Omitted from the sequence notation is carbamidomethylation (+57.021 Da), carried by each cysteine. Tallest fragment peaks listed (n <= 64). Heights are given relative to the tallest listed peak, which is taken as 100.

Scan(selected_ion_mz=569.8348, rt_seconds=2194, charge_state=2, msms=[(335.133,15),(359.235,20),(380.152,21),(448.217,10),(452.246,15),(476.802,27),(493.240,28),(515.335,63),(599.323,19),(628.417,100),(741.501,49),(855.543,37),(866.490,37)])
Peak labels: 515.34 (y4), 628.42 (y5), 741.50 (y6), 855.54 (y7), 476.80 (y8(2+)), 493.24 (b5-18)
First choice: EGPNLLK[+27.9949]LAR, probability 0.90
Theoretical neutral mass: 1137.6506 Da
Matched intensity: 69%

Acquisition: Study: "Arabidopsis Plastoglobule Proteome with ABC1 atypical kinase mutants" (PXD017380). Taxonomy: Arabidopsis thaliana. Proteins were subjected to digestion with trypsin. Recorded on Q Exactive.